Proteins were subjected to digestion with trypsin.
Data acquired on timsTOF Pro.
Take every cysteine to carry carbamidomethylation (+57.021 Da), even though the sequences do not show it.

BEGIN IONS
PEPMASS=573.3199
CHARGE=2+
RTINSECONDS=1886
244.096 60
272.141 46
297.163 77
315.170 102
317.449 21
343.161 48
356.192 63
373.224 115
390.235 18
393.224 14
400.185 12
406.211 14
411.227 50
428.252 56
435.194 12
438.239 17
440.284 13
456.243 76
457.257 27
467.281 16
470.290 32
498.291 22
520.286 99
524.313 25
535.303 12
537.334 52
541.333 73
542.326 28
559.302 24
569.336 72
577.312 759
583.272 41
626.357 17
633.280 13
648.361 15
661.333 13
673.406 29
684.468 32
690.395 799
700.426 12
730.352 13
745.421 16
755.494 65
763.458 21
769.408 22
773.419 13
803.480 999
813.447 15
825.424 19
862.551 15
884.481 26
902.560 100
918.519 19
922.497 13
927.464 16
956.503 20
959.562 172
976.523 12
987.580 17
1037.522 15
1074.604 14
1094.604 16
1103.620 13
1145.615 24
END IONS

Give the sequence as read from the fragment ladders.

Charge 2+ and m/z 573.3199 put the neutral mass of the precursor at 1144.625 Da.

y ladder, read from the C-terminal end, beginning with water plus a proton (19.018):
y ion 373.224: +354.206 = residues not identified by this step
y ion 520.286: +147.062 = F
y ion 577.312: +57.026 = G
y ion 690.395: +113.083 = L/I
y ion 803.480: +113.085 = L/I
y ion 902.560: +99.080 = V
y ion 959.562: +57.002 = G
y ion 1074.604: +115.042 = D
From the last y ion to the whole peptide (MH+): 71.03 = A

The b ions, taken from the N-terminus, build up from a proton (1.007):
b ion 244.096: +243.089 = a gap that fits D + Q, or E + N, or G + W (order open)
b ion 343.161: +99.065 = V
b ion 456.243: +113.082 = L/I
b ion 569.336: +113.093 = L/I
b ion 626.357: +57.021 = G
b ion 773.419: +147.062 = F
End of the b ladder to MH+ - H2O: 354.20 = residues not identified by this step

Combined: ADGVLLGF{354.206}. These steps give only the mass of each gap. Mass does not tell L from I, so L stands for either.

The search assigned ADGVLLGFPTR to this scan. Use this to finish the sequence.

The gap of 354.206 is PTR, calculated 354.202.
Whole peptide: calculated 1144.624 Da, measured 1144.625.

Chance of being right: 0.99
Identified fragments:
244.096: b3
315.170: a4
343.161: b4
356.192: y3-17
373.224: y3
428.252: a5
438.239: b5-18
456.243: b5
520.286: y4
541.333: a6
559.302: y5-18
569.336: b6
577.312: y5
626.357: b7
690.395: y6
773.419: b8
803.480: y7
902.560: y8
959.562: y9
1074.604: y10